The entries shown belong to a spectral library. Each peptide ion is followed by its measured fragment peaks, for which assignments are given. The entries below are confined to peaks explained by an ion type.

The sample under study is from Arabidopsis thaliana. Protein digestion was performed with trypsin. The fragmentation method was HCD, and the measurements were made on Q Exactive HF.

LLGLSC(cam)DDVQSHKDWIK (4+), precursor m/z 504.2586
147.113 65 y1
159.092 31 imm(W)
199.180 100 a2
227.175 36 b2
260.197 20 y2
284.197 53 b3
369.286 21 a4
397.281 16 b4
446.278 28 y3
478.123 19 internal SC(cam)DD
512.273 17 y8-H2O++
512.763 19 y8-NH3++
561.305 20 y4
570.813 36 y9++
628.324 52 y10++
685.838 64 y11++
689.398 20 y5
765.853 24 y12++
809.369 69 y13++
826.461 18 y6
894.415 26 y15++
913.485 43 y7
1041.538 18 y8
Conf.: firm, 99%

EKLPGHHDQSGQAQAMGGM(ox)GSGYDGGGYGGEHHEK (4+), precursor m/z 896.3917
240.134 55 b2-H2O
258.145 30 b2
353.219 22 b3-H2O
371.229 67 b3
413.215 29 y3
507.227 14 y9++
535.737 17 y10++
550.273 26 y4
565.270 14 b10++
648.806 17 b12-H2O++
657.814 27 b12++
684.330 20 b13-H2O++
693.335 33 b13++
736.336 20 y6
748.358 24 b14-H2O++
757.362 42 b14++
783.876 29 b15-H2O++
792.881 60 b15++
793.367 100 y7
858.407 25 b16++
891.889 19 parent-H2O++++
914.453 13 b8
915.426 28 b18++
956.420 23 y8
1013.442 34 y9
1070.458 81 y10
Conf.: good, 90%
Other candidates: EKLPGHHDQSGQAQAM(ox)GGMGSGYDGGGYGGEHHEK (speculative, 5%)